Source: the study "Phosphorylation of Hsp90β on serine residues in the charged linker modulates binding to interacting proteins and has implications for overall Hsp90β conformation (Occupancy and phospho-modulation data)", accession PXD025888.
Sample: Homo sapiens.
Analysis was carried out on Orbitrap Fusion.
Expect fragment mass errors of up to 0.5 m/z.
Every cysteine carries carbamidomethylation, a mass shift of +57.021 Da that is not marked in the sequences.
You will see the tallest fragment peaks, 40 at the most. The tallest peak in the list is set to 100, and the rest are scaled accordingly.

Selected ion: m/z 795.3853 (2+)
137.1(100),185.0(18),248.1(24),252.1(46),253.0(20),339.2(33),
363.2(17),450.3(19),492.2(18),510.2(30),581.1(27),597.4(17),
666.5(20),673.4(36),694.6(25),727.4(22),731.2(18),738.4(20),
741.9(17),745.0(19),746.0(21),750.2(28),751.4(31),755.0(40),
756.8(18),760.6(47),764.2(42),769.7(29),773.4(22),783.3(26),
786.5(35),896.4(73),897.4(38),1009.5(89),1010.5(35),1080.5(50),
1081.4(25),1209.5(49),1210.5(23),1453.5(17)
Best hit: DEK[Label:13C(6)15N(2)]EALGQNEESPK[Label:13C(6)15N(2)]
How sure: high, 99%
Close rivals: none
Modifications: a heavy SILAC label on K3 and a heavy SILAC label on K14
Explained intensity: 62%
Backbone bonds with an ion: 9 of 13
Precursor neutral mass: 1588.756 Da
Peaks accounted for:
  137.1 y1-H2O
  252.1 y2
  339.2 y3
  363.2 b3-H2O
  450.3 y4-H2O
  492.2 b4-H2O
  510.2 b4
  581.1 b5
  597.4 y5
  673.4 y12++
  751.4 b7
  786.5 precursor-H2O++
  896.4 y8
  897.4 y8 M+1
  1009.5 y9
  1010.5 y9 M+1
  1080.5 y10
  1081.4 y10 M+1
  1209.5 y11
  1210.5 y11 M+1